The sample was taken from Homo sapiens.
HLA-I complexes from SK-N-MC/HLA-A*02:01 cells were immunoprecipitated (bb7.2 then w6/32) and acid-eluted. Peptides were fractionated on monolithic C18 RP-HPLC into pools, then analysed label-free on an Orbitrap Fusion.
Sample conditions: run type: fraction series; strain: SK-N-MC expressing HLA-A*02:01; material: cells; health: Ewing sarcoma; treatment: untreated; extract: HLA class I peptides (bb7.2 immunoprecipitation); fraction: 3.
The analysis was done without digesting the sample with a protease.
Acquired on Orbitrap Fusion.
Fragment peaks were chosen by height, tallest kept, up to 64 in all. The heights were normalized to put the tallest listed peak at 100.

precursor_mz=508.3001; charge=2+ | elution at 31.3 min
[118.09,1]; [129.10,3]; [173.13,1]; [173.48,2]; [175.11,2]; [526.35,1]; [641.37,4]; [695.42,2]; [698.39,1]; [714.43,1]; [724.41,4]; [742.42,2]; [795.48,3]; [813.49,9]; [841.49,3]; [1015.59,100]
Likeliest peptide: RLKAGDTVGV (prob. 70%); alternatively KDRGALTVGV (prob. 20%)
The evidence is split between these peptides.
Precursor neutral mass: 1014.586 Da
Fragment ions (first sequence): 118.09 y1 | 175.11 y2 | 526.35 b5 | 641.37 b6 | 714.43 a7 | 724.41 b7-18 | 742.42 b7 | 813.49 a8 | 841.49 b8 | 1015.59 precursor